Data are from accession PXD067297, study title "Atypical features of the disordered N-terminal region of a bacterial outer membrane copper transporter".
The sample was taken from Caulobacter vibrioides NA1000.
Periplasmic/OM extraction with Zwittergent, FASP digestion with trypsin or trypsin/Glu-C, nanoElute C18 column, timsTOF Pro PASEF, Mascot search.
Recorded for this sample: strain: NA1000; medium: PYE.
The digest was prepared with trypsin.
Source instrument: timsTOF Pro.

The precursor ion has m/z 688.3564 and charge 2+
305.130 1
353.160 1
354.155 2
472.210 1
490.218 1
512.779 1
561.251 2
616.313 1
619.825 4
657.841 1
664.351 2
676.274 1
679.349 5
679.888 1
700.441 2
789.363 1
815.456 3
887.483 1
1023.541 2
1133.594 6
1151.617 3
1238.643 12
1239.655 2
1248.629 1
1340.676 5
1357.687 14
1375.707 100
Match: HSQHADLLEGIR
Confidence: 99%
Modifications: none
Calculated mass: 1374.7004 Da
Matched intensity: 83%
Bond coverage: 7 of 11
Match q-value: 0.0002
From protein: ATP synthase subunit alpha (atpA, B8H5I2)
Species: Caulobacter vibrioides
Specificity: one end was not made by the enzyme
Order not fixed by the main ion series: L8-R12
Fragment ions:
- b3, 353.160
- b4-H2O, 472.210
- b4, 490.218
- b5, 561.251
- y11 2+, 619.825
- b6, 676.274
- prec-H2O 2+, 679.349
- y6, 700.441
- b7, 789.363
- y7, 815.456
- y9, 1023.541
- y10-H2O, 1133.594
- y10, 1151.617
- y11, 1238.643
- y11 isotope, 1239.655
- prec, 1375.707